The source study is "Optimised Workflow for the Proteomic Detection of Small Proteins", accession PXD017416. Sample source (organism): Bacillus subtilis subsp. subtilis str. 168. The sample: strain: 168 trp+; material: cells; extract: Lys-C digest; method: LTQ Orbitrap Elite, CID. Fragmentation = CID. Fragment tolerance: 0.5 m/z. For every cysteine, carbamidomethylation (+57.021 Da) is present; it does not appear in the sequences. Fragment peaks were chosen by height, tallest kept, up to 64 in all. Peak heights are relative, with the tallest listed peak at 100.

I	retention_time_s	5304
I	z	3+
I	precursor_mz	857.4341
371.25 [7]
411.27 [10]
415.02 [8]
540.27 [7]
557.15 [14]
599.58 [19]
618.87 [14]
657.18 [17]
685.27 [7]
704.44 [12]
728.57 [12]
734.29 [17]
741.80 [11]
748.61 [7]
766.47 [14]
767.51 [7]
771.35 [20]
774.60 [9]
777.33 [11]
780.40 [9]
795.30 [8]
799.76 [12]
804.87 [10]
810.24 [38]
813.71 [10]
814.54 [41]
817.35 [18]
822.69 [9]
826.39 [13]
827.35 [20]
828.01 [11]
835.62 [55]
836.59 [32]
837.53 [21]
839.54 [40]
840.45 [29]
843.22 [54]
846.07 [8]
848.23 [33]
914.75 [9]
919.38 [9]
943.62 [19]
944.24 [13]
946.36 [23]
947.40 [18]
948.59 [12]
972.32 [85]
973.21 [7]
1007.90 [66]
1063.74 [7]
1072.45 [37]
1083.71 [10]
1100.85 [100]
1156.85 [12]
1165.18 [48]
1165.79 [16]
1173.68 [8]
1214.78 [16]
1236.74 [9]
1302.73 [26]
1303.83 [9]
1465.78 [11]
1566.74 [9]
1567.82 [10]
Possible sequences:
#1 (carb)-VVEGEAGGITQHIGAYQIEENGKK | 0.80
Precursor neutral mass: 2569.280 Da
Peak labels:
704.44	y6
817.35	y7
1236.74	y11
618.87	y11++
943.62	y17++
972.32	y18++
1007.90	y19++
1072.45	y20++
1100.85	y21++
734.29	y21+++
1165.18	y22++
777.33	y22+++
1214.78	y23++
810.24	y23+++
371.25	b3
557.15	b5
685.27	b7
813.71	b16++
540.27	b5-NH3
827.35	a9